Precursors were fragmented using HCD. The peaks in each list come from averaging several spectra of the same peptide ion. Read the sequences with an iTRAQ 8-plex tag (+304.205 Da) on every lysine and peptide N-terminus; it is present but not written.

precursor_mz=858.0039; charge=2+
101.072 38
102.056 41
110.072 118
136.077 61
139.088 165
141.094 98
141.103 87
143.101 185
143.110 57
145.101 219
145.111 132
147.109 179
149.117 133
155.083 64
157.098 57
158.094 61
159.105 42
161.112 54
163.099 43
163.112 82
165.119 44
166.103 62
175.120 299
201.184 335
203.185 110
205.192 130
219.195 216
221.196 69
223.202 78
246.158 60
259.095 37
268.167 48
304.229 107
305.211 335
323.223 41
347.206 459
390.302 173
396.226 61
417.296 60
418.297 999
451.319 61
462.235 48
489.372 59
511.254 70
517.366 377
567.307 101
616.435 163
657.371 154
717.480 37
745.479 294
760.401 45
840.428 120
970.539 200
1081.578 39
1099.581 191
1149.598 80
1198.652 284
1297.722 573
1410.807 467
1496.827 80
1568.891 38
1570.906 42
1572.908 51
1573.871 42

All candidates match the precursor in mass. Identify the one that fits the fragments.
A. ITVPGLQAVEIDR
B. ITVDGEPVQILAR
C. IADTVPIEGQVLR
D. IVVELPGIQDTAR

Option D.

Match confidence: 99%
Marked peaks:
* 418.30 = b1
* 1297.72 = y12
* 347.21 = y3
* 517.37 = b2
* 305.21 = tag ion
* 175.12 = y1
* 745.48 = b4
* 1198.65 = y11
* 970.54 = y9
* 1099.58 = y10
* 390.30 = a1
* 616.44 = b3
* 840.43 = y8-NH3
* 511.25 = internal PGIQD
* 155.08 = internal PG
* 396.23 = internal PGIQ
* 158.09 = y1-NH3
* 246.16 = y2
* 489.37 = a2
* 462.24 = y4
* 268.17 = internal LPG
* 760.40 = y7
* 102.06 = imm(E)
* 1081.58 = y10-H2O
* 101.07 = imm(Q)
* 717.48 = a4